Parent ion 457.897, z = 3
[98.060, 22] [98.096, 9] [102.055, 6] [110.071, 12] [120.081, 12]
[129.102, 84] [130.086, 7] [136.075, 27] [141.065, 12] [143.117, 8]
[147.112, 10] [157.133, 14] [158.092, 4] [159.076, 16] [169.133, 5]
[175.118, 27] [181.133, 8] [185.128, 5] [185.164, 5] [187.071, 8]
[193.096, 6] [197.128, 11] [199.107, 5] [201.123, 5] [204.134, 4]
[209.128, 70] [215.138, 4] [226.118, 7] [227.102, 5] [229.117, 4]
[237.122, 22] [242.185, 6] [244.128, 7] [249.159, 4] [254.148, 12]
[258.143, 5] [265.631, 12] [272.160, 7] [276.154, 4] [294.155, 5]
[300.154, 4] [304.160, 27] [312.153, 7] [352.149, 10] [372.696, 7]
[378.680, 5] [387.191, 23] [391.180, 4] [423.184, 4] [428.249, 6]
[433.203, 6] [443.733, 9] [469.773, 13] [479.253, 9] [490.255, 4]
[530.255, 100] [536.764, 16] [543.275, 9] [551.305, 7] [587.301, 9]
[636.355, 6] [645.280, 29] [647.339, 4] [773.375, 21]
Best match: [Carbamidomethyl]-ELDAIKDPEER (85%); or E[Carbamidomethyl]LDAIKDPEER (5%)
Localization is not certain.
Formula: C57H94N16O23
Calculated monoisotopic mass: 1370.6678 Da
Explained intensity: 40%
Source protein: Carbonic anhydrase (ptca2, Q5W8G5)
Organism: Phaeodactylum tricornutum
Neutral mass: 1370.669 Da
Order taken from the database: none
Labelled peaks, taking the likeliest candidate:
[98.060, 22](unassigned) [98.096, 9](unassigned) [102.055, 6](imm E) [110.071, 12](unassigned) [120.081, 12](unassigned)
[129.102, 84](unassigned) [130.086, 7](unassigned) [136.075, 27](unassigned) [141.065, 12](unassigned) [143.117, 8](unassigned)
[147.112, 10](unassigned) [157.133, 14](unassigned) [158.092, 4](y1-17) [159.076, 16](a1) [169.133, 5](unassigned)
[175.118, 27](y1) [181.133, 8](unassigned) [185.128, 5](unassigned) [185.164, 5](unassigned) [187.071, 8](b1)
[193.096, 6](unassigned) [197.128, 11](unassigned) [199.107, 5](unassigned) [201.123, 5](unassigned) [204.134, 4](unassigned)
[209.128, 70](unassigned) [215.138, 4](unassigned) [226.118, 7](unassigned) [227.102, 5](unassigned) [229.117, 4](unassigned)
[237.122, 22](unassigned) [242.185, 6](unassigned) [244.128, 7](unassigned) [249.159, 4](unassigned) [254.148, 12](unassigned)
[258.143, 5](unassigned) [265.631, 12](y4^2+) [272.160, 7](a2) [276.154, 4](unassigned) [294.155, 5](unassigned)
[300.154, 4](b2) [304.160, 27](y2) [312.153, 7](unassigned) [352.149, 10](unassigned) [372.696, 7](unassigned)
[378.680, 5](y6-17^2+) [387.191, 23](y6^2+) [391.180, 4](unassigned) [423.184, 4](unassigned) [428.249, 6](int DAIK)
[433.203, 6](y3) [443.733, 9](y7^2+) [469.773, 13](unassigned) [479.253, 9](y8^2+) [490.255, 4](unassigned)
[530.255, 100](y4) [536.764, 16](y9^2+) [543.275, 9](unassigned) [551.305, 7](unassigned) [587.301, 9](unassigned)
[636.355, 6](unassigned) [645.280, 29](y5) [647.339, 4](unassigned) [773.375, 21](y6)

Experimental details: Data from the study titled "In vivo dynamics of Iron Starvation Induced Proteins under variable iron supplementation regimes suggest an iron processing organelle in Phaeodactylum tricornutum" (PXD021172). Organism(s): Phaeodactylum tricornutum. Sample conditions: material: cells. Proteins were cut into peptides with trypsin. Acquisition instrument: Q Exactive Plus.